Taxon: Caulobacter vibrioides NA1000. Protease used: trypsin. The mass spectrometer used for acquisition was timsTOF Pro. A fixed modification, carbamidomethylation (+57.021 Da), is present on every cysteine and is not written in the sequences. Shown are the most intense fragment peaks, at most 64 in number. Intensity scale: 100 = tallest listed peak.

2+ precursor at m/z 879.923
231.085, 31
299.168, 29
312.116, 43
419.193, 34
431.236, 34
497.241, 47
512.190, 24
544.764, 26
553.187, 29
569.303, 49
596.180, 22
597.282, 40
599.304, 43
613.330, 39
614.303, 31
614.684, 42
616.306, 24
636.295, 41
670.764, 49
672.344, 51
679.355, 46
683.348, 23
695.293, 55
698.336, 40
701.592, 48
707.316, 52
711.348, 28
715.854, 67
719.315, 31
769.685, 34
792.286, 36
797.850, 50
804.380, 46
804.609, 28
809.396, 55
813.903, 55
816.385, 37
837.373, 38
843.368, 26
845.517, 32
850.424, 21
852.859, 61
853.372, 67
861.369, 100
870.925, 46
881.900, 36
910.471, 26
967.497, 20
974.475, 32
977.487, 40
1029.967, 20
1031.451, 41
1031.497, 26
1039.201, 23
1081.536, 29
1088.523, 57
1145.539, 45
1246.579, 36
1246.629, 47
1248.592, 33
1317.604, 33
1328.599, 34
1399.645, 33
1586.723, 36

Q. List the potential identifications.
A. DNVIATGGGPGLM(ox)EAANR, probability 99%

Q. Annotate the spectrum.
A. 312.12 b3-17, 431.24 y4, 544.76 y11(2+), 597.28 b6-17, 614.30 b6, 707.32 y6, 715.85 y15(2+), 813.90 y17-17(2+), 870.93 p-18(2+), 910.47 y9-64, 967.50 y10-64, 974.48 y9, 1031.50 y10, 1081.54 y12-64, 1088.52 y11, 1145.54 y12, 1246.58 y13, 1317.60 y14, 1328.60 b14, 1399.65 b15